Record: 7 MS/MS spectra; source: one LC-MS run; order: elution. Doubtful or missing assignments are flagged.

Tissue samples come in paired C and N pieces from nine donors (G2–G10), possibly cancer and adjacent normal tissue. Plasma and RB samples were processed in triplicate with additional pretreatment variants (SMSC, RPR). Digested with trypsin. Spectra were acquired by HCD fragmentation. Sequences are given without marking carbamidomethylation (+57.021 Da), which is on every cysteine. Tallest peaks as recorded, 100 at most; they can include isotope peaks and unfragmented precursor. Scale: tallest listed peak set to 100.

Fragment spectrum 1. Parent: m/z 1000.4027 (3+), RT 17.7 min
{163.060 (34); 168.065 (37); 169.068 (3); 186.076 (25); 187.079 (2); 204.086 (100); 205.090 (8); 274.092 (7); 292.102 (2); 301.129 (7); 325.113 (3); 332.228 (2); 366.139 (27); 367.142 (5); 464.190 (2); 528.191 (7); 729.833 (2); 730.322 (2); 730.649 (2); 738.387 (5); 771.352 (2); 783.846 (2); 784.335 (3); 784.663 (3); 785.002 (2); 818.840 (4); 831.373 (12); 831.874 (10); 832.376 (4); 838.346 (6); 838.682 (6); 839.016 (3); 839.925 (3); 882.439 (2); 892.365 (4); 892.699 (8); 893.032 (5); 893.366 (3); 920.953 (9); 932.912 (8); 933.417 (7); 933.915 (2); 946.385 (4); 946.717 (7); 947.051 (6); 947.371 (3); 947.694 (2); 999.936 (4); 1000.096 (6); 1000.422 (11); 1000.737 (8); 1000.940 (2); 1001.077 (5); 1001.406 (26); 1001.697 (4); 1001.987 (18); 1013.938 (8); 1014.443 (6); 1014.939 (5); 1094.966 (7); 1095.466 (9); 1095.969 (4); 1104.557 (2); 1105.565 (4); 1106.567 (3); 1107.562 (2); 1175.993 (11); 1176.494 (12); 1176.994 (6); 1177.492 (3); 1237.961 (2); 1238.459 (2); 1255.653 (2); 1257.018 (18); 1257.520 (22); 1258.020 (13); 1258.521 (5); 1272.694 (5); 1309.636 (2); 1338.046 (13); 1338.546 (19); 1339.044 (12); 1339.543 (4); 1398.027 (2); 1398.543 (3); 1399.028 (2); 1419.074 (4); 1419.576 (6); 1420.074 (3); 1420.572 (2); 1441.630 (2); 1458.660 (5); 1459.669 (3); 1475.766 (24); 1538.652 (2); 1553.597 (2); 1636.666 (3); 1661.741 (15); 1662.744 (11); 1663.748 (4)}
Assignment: YHYNGTFEDGKK carrying about 1541 Da of N-glycan of unsettled composition (90%)
Fragment assignments:
  332.228 y3
  301.129 b2
  464.190 b3
  168.065 oxonium HexNAc-2H2O
  186.076 oxonium HexNAc-H2O
  204.086 oxonium HexNAc
  366.139 oxonium HexHexNAc
  528.191 oxonium Hex2HexNAc
  729.833 Y0^2+
  784.335 Y5^3+
  831.373 Y1^2+
  932.912 Y2^2+
  1013.938 Y3^2+
  1094.966 Y4^2+
  1175.993 Y5^2+
  1458.660 Y0
  1661.741 Y1
  169.068 oxonium HexNAc-2H2O iso1
  187.079 oxonium HexNAc-H2O iso1
  205.090 oxonium HexNAc iso1
  367.142 oxonium HexHexNAc iso1
  784.663 Y5^3+ iso1
  785.002 Y5^3+ iso2
  831.874 Y1^2+ iso1
  832.376 Y1^2+ iso2
  933.417 Y2^2+ iso1
  933.915 Y2^2+ iso2
  1014.443 Y3^2+ iso1
  1014.939 Y3^2+ iso2
  1095.466 Y4^2+ iso1
  1095.969 Y4^2+ iso2
  1176.494 Y5^2+ iso1
  1176.994 Y5^2+ iso2
  1177.492 Y5^2+ iso3
  1459.669 Y0 iso1
  1662.744 Y1 iso1
  1663.748 Y1 iso2

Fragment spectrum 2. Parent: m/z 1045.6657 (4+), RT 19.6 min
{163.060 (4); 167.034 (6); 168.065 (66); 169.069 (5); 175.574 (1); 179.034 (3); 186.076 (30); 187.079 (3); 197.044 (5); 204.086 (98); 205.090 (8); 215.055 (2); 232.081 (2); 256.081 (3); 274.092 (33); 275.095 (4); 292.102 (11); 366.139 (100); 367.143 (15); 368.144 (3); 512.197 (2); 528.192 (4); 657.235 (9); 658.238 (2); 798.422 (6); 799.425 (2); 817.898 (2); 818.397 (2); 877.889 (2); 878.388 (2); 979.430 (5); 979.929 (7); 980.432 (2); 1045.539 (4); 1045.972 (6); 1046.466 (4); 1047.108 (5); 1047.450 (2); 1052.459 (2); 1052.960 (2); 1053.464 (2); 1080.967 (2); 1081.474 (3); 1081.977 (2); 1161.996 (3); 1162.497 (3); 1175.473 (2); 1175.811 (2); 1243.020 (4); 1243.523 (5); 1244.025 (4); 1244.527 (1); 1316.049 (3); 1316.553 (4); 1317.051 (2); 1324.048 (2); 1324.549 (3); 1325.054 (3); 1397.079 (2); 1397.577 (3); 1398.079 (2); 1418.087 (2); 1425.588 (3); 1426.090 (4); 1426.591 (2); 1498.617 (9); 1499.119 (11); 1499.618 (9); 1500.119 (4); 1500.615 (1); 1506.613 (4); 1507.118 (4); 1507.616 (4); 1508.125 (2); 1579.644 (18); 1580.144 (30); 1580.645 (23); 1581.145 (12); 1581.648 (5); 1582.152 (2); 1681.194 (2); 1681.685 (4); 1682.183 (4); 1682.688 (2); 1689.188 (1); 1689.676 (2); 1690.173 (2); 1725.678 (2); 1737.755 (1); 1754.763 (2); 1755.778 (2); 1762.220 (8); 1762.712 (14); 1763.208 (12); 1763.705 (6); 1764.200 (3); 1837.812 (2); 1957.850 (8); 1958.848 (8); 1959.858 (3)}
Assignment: GYYN[Glycan:HexNAc5Hex6Fuc1NeuAc1]QSEDGSHTLQR (90%)
Stretches of unproven order: G1-D8, G9-R15
Fragment assignments:
  798.422 y7
  168.065 oxonium HexNAc-2H2O
  186.076 oxonium HexNAc-H2O
  204.086 oxonium HexNAc
  274.092 oxonium NeuAc-H2O
  292.102 oxonium NeuAc
  366.139 oxonium HexHexNAc
  512.197 oxonium HexHexNAcFuc
  528.192 oxonium Hex2HexNAc
  657.235 oxonium HexHexNAcNeuAc
  877.889 Y0^2+
  979.430 Y1^2+
  1052.459 Y1+Fuc^2+
  1080.967 Y2^2+
  1161.996 Y3^2+
  1243.020 Y4^2+
  1324.048 Y5^2+
  1754.763 Y0
  1957.850 Y1
  169.069 oxonium HexNAc-2H2O iso1
  187.079 oxonium HexNAc-H2O iso1
  205.090 oxonium HexNAc iso1
  275.095 oxonium NeuAc-H2O iso1
  367.143 oxonium HexHexNAc iso1
  368.144 oxonium HexHexNAc iso2
  658.238 oxonium HexHexNAcNeuAc iso1
  799.425 y7 iso1
  878.388 Y0^2+ iso1
  979.929 Y1^2+ iso1
  980.432 Y1^2+ iso2
  1052.960 Y1+Fuc^2+ iso1
  1053.464 Y1+Fuc^2+ iso2
  1081.474 Y2^2+ iso1
  1081.977 Y2^2+ iso2
  1162.497 Y3^2+ iso1
  1243.523 Y4^2+ iso1
  1244.025 Y4^2+ iso2
  1244.527 Y4^2+ iso3
  1324.549 Y5^2+ iso1
  1325.054 Y5^2+ iso2
  1755.778 Y0 iso1
  1958.848 Y1 iso1
  1959.858 Y1 iso2

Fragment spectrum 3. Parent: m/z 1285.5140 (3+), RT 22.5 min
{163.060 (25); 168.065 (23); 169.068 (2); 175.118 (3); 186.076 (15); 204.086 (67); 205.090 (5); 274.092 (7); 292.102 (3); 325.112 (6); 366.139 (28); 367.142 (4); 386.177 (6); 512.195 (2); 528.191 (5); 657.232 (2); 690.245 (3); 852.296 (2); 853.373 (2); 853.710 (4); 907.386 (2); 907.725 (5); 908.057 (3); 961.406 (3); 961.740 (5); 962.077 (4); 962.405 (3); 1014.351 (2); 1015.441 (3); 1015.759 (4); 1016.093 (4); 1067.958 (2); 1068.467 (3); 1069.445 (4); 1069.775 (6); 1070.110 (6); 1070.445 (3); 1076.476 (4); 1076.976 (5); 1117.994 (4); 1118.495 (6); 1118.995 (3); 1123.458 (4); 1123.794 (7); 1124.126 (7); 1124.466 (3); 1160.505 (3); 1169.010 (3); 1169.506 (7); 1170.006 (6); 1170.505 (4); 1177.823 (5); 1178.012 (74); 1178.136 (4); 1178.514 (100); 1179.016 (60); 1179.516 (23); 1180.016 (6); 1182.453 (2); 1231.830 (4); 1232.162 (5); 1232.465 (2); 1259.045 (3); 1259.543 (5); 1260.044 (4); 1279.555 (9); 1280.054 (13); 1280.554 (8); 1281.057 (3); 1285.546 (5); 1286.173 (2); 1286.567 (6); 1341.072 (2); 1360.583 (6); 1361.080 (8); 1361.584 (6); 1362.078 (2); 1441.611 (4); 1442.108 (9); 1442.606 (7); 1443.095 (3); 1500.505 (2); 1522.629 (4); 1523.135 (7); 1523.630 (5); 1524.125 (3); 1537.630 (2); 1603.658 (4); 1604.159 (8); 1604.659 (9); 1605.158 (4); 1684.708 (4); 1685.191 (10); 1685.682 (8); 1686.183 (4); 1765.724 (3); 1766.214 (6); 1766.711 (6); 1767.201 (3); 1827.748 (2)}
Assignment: RNDAGSYECEIQNPASANR, glycosylated (about 1703 Da of glycan, composition uncertain) (90%)
Fragment assignments:
  175.118 y1
  386.177 b3
  1182.453 b10
  1537.630 b13
  853.373 b15^2+
  168.065 oxonium HexNAc-2H2O
  186.076 oxonium HexNAc-H2O
  204.086 oxonium HexNAc
  366.139 oxonium HexHexNAc
  528.191 oxonium Hex2HexNAc
  907.386 Y3^3+
  961.406 Y4^3+
  1015.441 Y5^3+
  1076.476 Y0^2+
  1178.012 Y1^2+
  1279.555 Y2^2+
  1360.583 Y3^2+
  1441.611 Y4^2+
  1522.629 Y5^2+
  169.068 oxonium HexNAc-2H2O iso1
  205.090 oxonium HexNAc iso1
  367.142 oxonium HexHexNAc iso1
  907.725 Y3^3+ iso1
  908.057 Y3^3+ iso2
  961.740 Y4^3+ iso1
  962.077 Y4^3+ iso2
  962.405 Y4^3+ iso3
  1076.976 Y0^2+ iso1
  1178.514 Y1^2+ iso1
  1179.016 Y1^2+ iso2
  1179.516 Y1^2+ iso3
  1280.054 Y2^2+ iso1
  1280.554 Y2^2+ iso2
  1281.057 Y2^2+ iso3
  1361.080 Y3^2+ iso1
  1361.584 Y3^2+ iso2
  1362.078 Y3^2+ iso3
  1442.108 Y4^2+ iso1
  1442.606 Y4^2+ iso2
  1443.095 Y4^2+ iso3
  1523.135 Y5^2+ iso1
  1523.630 Y5^2+ iso2
  1524.125 Y5^2+ iso3

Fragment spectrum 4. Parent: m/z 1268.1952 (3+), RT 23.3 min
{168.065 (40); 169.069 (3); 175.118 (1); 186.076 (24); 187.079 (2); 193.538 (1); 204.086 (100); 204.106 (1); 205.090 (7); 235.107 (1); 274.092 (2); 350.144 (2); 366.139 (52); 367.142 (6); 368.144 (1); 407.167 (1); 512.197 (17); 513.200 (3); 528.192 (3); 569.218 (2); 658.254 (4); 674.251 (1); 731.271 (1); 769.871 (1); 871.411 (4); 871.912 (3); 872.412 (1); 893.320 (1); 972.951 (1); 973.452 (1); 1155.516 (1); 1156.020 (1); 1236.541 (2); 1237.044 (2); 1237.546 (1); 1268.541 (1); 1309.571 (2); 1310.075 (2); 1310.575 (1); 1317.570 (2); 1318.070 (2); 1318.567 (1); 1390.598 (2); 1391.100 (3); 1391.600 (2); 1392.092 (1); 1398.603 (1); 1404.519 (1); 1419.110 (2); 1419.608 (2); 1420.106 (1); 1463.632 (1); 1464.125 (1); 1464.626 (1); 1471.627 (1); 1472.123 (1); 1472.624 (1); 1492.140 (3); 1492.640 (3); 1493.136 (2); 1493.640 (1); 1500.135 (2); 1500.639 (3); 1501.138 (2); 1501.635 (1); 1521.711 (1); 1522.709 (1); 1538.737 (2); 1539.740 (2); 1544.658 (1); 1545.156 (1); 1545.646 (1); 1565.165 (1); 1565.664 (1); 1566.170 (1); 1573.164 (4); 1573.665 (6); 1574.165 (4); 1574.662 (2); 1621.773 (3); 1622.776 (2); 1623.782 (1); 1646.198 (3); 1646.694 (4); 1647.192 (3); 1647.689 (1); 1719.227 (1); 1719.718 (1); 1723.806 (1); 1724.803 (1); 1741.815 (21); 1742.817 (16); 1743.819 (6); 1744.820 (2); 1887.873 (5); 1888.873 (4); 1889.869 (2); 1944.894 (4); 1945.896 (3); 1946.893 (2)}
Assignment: no peptide assigned

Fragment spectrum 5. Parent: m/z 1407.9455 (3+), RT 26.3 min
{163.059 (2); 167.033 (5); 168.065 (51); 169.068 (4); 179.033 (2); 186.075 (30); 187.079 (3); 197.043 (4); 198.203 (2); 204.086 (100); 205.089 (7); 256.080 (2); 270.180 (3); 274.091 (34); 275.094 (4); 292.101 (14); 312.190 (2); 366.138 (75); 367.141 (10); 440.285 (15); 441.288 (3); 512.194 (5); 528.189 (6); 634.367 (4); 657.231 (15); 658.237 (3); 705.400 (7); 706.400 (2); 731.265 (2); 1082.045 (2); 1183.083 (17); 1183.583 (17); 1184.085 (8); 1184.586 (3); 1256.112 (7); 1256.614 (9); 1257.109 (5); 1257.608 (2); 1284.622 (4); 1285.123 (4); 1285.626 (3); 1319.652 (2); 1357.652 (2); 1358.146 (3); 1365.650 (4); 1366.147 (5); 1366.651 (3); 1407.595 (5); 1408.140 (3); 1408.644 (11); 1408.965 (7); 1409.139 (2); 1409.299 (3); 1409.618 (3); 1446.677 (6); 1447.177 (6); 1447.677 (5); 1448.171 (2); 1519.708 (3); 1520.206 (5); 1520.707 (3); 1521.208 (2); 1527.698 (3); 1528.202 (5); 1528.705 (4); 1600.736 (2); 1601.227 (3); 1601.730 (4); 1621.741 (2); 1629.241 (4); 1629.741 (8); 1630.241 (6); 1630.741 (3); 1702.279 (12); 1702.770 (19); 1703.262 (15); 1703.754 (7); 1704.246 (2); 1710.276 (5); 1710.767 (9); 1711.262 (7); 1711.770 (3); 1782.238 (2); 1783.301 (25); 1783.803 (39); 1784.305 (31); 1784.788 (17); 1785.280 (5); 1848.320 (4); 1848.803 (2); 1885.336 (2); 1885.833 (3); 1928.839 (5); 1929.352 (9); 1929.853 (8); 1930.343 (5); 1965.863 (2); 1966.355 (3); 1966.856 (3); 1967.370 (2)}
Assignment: VAVVQHAPSESVDN[Glycan:HexNAc4Hex5Fuc1NeuAc1]ASMPPVK (90%)
Stretches of unproven order: V1-V3, V4-H6, P8-D13, N14-M17, P18-K21
Fragment assignments:
  440.285 y4
  270.180 b3
  634.367 b6
  705.400 b7
  1319.652 b13
  168.065 oxonium HexNAc-2H2O
  186.075 oxonium HexNAc-H2O
  204.086 oxonium HexNAc
  274.091 oxonium NeuAc-H2O
  292.101 oxonium NeuAc
  366.138 oxonium HexHexNAc
  512.194 oxonium HexHexNAcFuc
  528.189 oxonium Hex2HexNAc
  657.231 oxonium HexHexNAcNeuAc
  1183.083 Y1^2+
  1256.112 Y1+Fuc^2+
  1284.622 Y2^2+
  1357.652 Y2+Fuc^2+
  1365.650 Y3^2+
  1446.677 Y4^2+
  1527.698 Y5^2+
  169.068 oxonium HexNAc-2H2O iso1
  187.079 oxonium HexNAc-H2O iso1
  205.089 oxonium HexNAc iso1
  275.094 oxonium NeuAc-H2O iso1
  367.141 oxonium HexHexNAc iso1
  441.288 y4 iso1
  658.237 oxonium HexHexNAcNeuAc iso1
  706.400 b7 iso1
  1183.583 Y1^2+ iso1
  1184.085 Y1^2+ iso2
  1184.586 Y1^2+ iso3
  1256.614 Y1+Fuc^2+ iso1
  1257.109 Y1+Fuc^2+ iso2
  1257.608 Y1+Fuc^2+ iso3
  1285.123 Y2^2+ iso1
  1285.626 Y2^2+ iso2
  1358.146 Y2+Fuc^2+ iso1
  1366.147 Y3^2+ iso1
  1366.651 Y3^2+ iso2
  1447.177 Y4^2+ iso1
  1447.677 Y4^2+ iso2
  1448.171 Y4^2+ iso3
  1528.202 Y5^2+ iso1
  1528.705 Y5^2+ iso2

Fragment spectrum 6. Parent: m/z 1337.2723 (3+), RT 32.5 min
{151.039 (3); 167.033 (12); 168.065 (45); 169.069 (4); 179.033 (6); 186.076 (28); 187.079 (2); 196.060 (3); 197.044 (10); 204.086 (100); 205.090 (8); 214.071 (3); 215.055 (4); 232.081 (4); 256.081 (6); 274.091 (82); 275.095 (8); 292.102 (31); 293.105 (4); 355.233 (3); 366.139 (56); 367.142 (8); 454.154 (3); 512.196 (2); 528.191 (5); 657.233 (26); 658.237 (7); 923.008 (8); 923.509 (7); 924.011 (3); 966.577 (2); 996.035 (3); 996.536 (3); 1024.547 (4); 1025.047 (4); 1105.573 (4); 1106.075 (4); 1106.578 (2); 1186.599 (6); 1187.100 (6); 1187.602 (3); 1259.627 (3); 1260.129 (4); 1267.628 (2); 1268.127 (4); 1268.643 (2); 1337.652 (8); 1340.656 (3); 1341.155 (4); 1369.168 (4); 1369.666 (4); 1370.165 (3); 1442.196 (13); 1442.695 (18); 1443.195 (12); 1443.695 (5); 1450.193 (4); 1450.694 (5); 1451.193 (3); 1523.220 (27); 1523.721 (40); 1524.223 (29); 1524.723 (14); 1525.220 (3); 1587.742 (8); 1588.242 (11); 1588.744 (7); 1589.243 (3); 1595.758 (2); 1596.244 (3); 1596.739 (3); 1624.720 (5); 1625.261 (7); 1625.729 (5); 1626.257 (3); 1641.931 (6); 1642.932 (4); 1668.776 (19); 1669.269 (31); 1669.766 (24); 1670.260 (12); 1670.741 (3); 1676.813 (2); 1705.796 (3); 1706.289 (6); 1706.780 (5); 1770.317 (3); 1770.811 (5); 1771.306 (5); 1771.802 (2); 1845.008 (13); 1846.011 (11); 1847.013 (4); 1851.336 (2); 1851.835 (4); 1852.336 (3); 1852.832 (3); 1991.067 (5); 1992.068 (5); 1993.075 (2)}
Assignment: LLQVVYLHSNNITK, glycosylated (about 2368 Da of glycan, composition uncertain) (90%)
Fragment assignments:
  355.233 b3
  966.577 b8
  168.065 oxonium HexNAc-2H2O
  186.076 oxonium HexNAc-H2O
  204.086 oxonium HexNAc
  274.091 oxonium NeuAc-H2O
  292.102 oxonium NeuAc
  366.139 oxonium HexHexNAc
  512.196 oxonium HexHexNAcFuc
  528.191 oxonium Hex2HexNAc
  657.233 oxonium HexHexNAcNeuAc
  923.008 Y1^2+
  996.035 Y1+Fuc^2+
  1024.547 Y2^2+
  1105.573 Y3^2+
  1186.599 Y4^2+
  1267.628 Y5^2+
  1641.931 Y0
  1845.008 Y1
  1991.067 Y1+Fuc
  169.069 oxonium HexNAc-2H2O iso1
  187.079 oxonium HexNAc-H2O iso1
  205.090 oxonium HexNAc iso1
  275.095 oxonium NeuAc-H2O iso1
  293.105 oxonium NeuAc iso1
  367.142 oxonium HexHexNAc iso1
  658.237 oxonium HexHexNAcNeuAc iso1
  923.509 Y1^2+ iso1
  924.011 Y1^2+ iso2
  996.536 Y1+Fuc^2+ iso1
  1025.047 Y2^2+ iso1
  1106.075 Y3^2+ iso1
  1106.578 Y3^2+ iso2
  1187.100 Y4^2+ iso1
  1187.602 Y4^2+ iso2
  1268.127 Y5^2+ iso1
  1642.932 Y0 iso1
  1846.011 Y1 iso1
  1847.013 Y1 iso2
  1992.068 Y1+Fuc iso1
  1993.075 Y1+Fuc iso2

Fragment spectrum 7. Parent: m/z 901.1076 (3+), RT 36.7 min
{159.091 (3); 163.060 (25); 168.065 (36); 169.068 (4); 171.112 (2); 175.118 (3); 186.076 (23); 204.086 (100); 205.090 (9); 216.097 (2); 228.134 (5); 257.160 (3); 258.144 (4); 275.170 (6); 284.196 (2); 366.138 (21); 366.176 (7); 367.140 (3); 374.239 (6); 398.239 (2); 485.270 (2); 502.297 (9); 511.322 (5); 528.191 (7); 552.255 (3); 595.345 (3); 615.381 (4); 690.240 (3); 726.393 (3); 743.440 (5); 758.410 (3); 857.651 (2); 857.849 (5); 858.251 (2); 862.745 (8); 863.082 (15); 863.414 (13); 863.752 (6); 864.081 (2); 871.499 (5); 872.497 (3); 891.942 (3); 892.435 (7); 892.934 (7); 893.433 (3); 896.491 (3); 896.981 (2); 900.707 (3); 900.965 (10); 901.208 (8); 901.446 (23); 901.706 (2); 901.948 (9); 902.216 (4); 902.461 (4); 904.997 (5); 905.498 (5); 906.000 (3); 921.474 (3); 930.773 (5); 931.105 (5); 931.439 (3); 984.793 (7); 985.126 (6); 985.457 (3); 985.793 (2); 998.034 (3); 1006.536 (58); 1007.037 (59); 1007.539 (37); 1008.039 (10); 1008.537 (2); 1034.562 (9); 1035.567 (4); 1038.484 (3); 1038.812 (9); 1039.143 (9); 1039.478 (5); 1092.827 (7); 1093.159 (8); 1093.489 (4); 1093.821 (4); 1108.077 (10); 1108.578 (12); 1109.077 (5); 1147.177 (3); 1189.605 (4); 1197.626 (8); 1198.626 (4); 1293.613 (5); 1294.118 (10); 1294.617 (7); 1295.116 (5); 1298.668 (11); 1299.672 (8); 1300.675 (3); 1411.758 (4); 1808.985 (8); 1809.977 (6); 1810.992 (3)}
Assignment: GLLN[Glycan:HexNAc2Hex3]LTYYQQIQVQK (90%)
Stretches of unproven order: G1-L2, Q14-K15
Fragment assignments:
  275.170 y2
  374.239 y3
  502.297 y4
  615.381 y5
  743.440 y6
  871.499 y7
  1034.562 y8
  1197.626 y9
  1298.668 y10
  1411.758 y11
  171.112 b2
  284.196 b3
  398.239 b4
  511.322 b5
  257.160 y2-H2O
  258.144 y2-NH3
  485.270 y4-NH3
  595.345 b6-NH3
  758.410 b7-NH3
  921.474 b8-NH3
  168.065 oxonium HexNAc-2H2O
  186.076 oxonium HexNAc-H2O
  204.086 oxonium HexNAc
  366.138 oxonium HexHexNAc
  528.191 oxonium Hex2HexNAc
  904.997 Y0^2+
  1006.536 Y1^2+
  1108.077 Y2^2+
  1808.985 Y0
  228.134 internal LN
  169.068 oxonium HexNAc-2H2O iso1
  205.090 oxonium HexNAc iso1
  367.140 oxonium HexHexNAc iso1
  872.497 y7 iso1
  905.498 Y0^2+ iso1
  906.000 Y0^2+ iso2
  1007.037 Y1^2+ iso1
  1007.539 Y1^2+ iso2
  1008.039 Y1^2+ iso3
  1035.567 y8 iso1
  1108.578 Y2^2+ iso1
  1109.077 Y2^2+ iso2
  1198.626 y9 iso1
  1299.672 y10 iso1
  1300.675 y10 iso2
  1809.977 Y0 iso1
  1810.992 Y0 iso2